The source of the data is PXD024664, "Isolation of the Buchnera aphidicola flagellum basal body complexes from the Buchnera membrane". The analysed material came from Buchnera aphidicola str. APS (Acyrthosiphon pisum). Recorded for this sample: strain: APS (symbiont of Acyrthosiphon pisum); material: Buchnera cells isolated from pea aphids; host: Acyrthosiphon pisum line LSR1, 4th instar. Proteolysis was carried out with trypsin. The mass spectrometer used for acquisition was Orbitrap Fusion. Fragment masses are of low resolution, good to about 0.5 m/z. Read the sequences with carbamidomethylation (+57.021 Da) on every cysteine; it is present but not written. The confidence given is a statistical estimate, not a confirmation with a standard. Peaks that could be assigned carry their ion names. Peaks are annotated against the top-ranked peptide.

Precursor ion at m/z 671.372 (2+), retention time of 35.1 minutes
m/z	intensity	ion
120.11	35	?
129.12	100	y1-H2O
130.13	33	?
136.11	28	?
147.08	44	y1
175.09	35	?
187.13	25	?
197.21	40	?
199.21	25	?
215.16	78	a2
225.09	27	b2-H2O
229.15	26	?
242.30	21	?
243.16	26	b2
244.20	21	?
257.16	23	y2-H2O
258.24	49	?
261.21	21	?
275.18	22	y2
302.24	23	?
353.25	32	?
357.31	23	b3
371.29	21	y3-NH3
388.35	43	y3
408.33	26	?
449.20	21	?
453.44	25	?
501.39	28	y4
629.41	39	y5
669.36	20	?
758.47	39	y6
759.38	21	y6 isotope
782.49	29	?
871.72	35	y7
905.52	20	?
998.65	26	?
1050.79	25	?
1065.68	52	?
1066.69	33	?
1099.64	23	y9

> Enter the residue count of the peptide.
It has 11 residues.

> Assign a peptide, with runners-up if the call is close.
ELNNLEQIIQK
ID confidence: near certain
Runners-up: -

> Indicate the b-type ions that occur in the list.
b2 and b3.

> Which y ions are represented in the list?
y1, y2, y3, y4, y5, y6, y7 and y9.

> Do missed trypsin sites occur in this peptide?
No.

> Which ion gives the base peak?
What appears at m/z 129.12 is y1-H2O, namely the last residue (K), charge 1+ after loss of water.